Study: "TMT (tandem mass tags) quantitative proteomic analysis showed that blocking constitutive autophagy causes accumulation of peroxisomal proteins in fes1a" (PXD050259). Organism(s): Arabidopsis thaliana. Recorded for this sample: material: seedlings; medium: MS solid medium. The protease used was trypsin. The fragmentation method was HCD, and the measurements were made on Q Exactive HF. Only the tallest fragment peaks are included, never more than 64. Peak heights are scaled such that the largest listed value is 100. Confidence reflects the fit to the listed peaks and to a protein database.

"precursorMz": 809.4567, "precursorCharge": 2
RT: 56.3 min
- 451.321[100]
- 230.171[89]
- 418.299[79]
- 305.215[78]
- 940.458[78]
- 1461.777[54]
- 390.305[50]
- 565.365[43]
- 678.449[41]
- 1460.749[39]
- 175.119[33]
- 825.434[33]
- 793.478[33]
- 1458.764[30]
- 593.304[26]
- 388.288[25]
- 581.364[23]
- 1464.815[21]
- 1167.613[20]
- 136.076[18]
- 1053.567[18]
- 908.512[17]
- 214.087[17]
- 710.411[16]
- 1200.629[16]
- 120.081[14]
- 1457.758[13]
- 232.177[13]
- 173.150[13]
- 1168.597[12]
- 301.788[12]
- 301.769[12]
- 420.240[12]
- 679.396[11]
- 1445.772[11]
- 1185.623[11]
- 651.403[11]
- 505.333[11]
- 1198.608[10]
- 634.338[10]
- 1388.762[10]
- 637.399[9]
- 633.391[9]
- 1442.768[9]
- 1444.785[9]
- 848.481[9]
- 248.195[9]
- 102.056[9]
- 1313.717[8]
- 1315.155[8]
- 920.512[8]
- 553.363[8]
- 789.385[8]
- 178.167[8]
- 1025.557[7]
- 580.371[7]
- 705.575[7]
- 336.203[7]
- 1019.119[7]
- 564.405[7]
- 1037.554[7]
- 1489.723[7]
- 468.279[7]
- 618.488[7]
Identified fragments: y1 +K(tmtpro) 451.321 | y2 +N 565.365 | y3 +I 678.449 | y4 +D 793.478 | y5 +D 908.512 | y6 +E 1037.554 | y7 +Y 1200.629 | b1 +(tmtpro)-L 418.299 | b2 +Y 581.364 | b3 +E 710.411 | b4 +D 825.434 | b5 +D 940.458 | a1 390.305 | a2 553.363 | immonium E 102.056 | immonium Y 136.076 | intact tag 305.215
Suggested sequence: (tmtpro)-LYEDDINK(tmtpro) [high, 99%]
Mods: a TMTpro tag on the N-terminus and a TMTpro tag on K8 | Chemical formula: C60[13C]14H118N12[15N]4O23 | Monoisotopic mass: 1616.8907 Da | Error: +5.0 ppm | Neutral mass: 1616.899 Da